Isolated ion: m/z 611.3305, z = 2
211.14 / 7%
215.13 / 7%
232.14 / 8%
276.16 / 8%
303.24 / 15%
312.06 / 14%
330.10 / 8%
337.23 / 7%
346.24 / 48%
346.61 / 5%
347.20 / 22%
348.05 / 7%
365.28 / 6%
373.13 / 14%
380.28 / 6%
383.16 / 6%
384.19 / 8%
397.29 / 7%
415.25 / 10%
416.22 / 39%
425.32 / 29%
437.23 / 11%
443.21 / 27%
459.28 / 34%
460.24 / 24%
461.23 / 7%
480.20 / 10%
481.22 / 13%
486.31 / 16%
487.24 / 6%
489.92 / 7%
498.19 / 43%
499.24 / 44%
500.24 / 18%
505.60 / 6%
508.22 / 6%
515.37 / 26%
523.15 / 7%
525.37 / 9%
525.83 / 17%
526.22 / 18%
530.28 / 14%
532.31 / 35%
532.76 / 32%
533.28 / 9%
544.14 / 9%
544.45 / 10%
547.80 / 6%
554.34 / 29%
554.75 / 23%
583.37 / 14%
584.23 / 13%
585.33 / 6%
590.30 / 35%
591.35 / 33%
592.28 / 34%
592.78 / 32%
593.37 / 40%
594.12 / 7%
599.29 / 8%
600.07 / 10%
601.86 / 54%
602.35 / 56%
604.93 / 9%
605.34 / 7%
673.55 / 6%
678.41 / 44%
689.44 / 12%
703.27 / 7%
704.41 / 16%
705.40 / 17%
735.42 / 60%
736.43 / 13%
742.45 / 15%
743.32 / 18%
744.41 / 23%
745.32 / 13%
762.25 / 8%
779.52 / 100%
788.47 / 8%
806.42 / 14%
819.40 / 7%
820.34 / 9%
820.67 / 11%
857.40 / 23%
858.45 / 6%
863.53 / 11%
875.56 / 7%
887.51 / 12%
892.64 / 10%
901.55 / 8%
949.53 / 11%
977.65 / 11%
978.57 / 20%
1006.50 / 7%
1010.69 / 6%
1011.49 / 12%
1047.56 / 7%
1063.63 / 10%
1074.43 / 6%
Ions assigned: y2 at 303.24; y3 at 416.22; y4 at 515.37; y5 at 678.41; y6 at 779.52; y7 at 892.64; y8 at 949.53; y9 at 1006.50; y10 at 1063.63; y10^2+ at 532.31; b5 at 330.10; b6 at 443.21; b9 at 806.42; b11 at 1047.56; y7-NH3 at 875.56; b5-H2O at 312.06; b6-H2O at 425.32; b7-H2O at 526.22; b8-H2O at 689.44; b9-H2O at 788.47; b10-H2O at 901.55; a6 at 415.25; precursor-H2O^2+ at 602.35
Rank 1: SAGGGLTYVLQR, probability 0.99
Modified residues: none
Chemical formula: C53H88N16O17
Calculated monoisotopic mass: 1220.6513 Da
Intensity explained: 30%
Bonds covered: 10 of 11
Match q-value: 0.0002
From protein: Peptidase M50 domain-containing protein (AB1Y20_015797, A0AB34JYX0)
Species: Prymnesium parvum
Neutral mass: 1220.646 Da
Order not fixed by the main ion series: S1-A2

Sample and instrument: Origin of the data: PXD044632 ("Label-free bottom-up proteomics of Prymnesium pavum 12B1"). The sample derives from Prymnesium parvum. Sample conditions: strain: 12B1; material: lyophilized cell pellet; extract: tryptic peptides (urea/SDS lysate). Digestion enzyme: trypsin. Instrument = Orbitrap Fusion; fragmentation = CID. Expect fragment mass errors of up to 0.5 m/z.